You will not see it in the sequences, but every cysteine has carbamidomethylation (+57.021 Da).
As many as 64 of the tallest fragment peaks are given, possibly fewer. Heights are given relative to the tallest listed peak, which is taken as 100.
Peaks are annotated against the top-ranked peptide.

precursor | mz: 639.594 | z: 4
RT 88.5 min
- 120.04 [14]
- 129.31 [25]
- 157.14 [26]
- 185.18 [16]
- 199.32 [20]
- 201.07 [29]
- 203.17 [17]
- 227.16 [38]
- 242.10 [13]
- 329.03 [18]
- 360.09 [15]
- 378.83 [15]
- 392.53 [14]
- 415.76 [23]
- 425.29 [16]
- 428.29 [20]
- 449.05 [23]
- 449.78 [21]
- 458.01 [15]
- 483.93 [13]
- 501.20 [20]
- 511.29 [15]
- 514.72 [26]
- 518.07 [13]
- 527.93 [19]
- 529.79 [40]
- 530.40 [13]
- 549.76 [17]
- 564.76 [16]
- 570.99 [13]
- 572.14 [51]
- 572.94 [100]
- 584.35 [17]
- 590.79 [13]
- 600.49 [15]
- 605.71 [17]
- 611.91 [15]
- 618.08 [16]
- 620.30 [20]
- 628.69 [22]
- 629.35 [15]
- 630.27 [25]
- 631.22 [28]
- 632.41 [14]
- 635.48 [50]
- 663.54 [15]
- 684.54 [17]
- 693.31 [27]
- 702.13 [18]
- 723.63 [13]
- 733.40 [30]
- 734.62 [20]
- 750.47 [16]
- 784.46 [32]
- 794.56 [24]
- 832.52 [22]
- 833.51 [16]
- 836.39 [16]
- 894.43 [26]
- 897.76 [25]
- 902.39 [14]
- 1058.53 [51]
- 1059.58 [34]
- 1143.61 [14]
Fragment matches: 733.40 (y7), 832.52 (y8), 1058.53 (y10), 529.79 (y10^2+), 784.46 (b7), 1143.61 (b10), 572.14 (b10^2+), 425.29 (b4-H2O), 635.48 (prec-H2O^4+), 1059.58 (y10 13C)
Match: AHHPDLILMDIQLPEVSGLEVTK (good)
Elemental formula: C114H187N29O35S; Monoisotopic mass: 2554.3465 Da; Intensity explained: 24%; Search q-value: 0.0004; Measured neutral mass: 2554.347 Da; Stretches of unproven order: A1-I7, L8-D10, I11-L13, P14-E15, S17-K23

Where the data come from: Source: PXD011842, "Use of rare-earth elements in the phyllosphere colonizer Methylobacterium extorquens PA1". Sample origin: Methylorubrum extorquens PA1. The sample: strain: PA1; material: bacterial cells; setting: in planta (Arabidopsis thaliana phyllosphere). Protease for the digest: trypsin. For these measurements the instrument was Orbitrap Fusion and fragmentation was done by HCD. The fragment scans are low resolution (about ±0.5 m/z).